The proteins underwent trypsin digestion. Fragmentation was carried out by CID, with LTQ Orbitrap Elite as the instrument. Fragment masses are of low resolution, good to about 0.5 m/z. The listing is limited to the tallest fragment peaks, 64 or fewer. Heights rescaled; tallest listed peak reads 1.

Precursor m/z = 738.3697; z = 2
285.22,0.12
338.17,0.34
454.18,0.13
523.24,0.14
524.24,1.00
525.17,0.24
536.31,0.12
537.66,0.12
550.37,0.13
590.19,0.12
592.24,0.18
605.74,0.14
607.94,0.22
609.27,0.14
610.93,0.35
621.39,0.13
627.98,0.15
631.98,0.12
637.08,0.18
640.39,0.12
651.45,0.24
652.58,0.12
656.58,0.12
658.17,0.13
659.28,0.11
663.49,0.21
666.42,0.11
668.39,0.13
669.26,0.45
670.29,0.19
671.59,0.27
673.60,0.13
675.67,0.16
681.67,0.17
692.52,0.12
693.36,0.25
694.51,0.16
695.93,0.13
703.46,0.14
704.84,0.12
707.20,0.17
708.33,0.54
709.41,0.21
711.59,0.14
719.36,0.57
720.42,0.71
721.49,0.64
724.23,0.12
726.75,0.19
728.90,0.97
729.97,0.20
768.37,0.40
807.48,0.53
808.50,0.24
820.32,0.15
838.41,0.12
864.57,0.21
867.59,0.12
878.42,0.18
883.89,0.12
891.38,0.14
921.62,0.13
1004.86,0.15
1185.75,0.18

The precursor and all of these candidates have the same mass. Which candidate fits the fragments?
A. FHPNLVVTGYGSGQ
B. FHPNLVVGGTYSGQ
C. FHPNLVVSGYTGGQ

Candidate B.

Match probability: 99%
Ions assigned: 728.90 is precursor-H2O++, 708.33 is b6, 807.48 is b7, 669.26 is y7, 768.37 is y8, 808.50 is b7 M+1, 864.57 is b8, 709.41 is b6 M+1, 670.29 is y7 M+1, 592.24 is b5-NH3, 1185.75 is b11, 609.27 is b5, 454.18 is y4, 921.62 is b9, 285.22 is b2